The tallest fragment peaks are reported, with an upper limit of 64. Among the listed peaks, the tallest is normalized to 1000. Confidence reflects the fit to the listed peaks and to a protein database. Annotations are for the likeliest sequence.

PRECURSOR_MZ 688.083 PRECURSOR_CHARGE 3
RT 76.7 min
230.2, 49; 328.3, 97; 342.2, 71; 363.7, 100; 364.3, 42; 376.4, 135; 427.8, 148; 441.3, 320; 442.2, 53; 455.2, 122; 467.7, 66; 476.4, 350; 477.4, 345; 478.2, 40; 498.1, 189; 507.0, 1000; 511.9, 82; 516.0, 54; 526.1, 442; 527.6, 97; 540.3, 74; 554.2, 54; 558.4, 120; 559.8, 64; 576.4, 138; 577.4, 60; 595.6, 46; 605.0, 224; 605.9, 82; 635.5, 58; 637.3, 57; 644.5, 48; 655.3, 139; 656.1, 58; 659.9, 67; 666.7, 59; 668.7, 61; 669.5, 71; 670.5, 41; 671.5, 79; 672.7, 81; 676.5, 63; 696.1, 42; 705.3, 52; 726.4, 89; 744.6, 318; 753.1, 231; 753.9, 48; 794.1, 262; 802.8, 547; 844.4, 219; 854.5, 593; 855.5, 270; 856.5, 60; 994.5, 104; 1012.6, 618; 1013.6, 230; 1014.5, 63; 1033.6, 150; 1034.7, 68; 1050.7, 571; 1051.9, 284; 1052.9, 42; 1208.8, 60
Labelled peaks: -
Proposed peptide: unknown

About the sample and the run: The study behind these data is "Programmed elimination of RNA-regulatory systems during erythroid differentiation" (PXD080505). The study covers Homo sapiens and Mus musculus. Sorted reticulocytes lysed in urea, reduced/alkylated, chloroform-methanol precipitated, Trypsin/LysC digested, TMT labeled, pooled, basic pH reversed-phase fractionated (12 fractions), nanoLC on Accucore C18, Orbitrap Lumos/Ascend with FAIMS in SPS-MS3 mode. Protease: trypsin. Fragmentation was done with CID. The fragment scans are low resolution (about ±0.5 m/z).